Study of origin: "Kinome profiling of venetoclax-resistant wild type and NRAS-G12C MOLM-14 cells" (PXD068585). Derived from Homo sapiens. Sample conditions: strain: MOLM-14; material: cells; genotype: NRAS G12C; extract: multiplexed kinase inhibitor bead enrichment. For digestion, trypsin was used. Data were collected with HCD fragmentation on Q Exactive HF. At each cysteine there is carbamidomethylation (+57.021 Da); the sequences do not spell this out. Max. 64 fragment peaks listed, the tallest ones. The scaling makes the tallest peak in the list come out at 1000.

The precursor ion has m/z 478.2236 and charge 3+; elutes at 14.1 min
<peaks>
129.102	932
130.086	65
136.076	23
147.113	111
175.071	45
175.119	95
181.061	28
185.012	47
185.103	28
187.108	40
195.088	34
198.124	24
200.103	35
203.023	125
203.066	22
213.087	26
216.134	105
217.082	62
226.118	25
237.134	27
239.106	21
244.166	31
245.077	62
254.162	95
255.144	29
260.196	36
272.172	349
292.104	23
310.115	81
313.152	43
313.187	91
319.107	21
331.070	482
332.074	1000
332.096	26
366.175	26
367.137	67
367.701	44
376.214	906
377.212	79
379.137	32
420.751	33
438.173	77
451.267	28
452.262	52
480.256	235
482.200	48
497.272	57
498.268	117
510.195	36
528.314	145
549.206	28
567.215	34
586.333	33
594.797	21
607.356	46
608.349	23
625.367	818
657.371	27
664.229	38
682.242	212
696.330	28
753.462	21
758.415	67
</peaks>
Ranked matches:
- DEAGHGDPRPEPR, probability 99%
Modified residues: none | Chemical formula: C58H89N21O22 | Monoisotopic mass: 1431.6491 Da | Precursor error: -0.1 ppm | Explained intensity: 33% | Bond coverage: 7 of 12 | From protein: Serine/threonine-protein kinase TAO3 (TAOK3, Q9H2K8) | Observed mass: 1431.649 Da | Order taken from the database: D1-E2, A3-H5, P8-R9, P10-E11
Labelled peaks:
175.12 y1 +R
272.17 y2 +P
498.27 y4 +PE
376.21 y6 2+ +PR
594.80 y11 2+
245.08 b2 +DE
510.20 b5 +AGH
567.22 b6 +G
682.24 b7 +D
254.16 y2-H2O
255.14 y2-NH3
480.26 y4-H2O
367.70 y6-NH3 2+
549.21 b6-H2O
664.23 b7-H2O
217.08 a2
482.20 a5
310.12 internal HGD
367.14 internal GHGD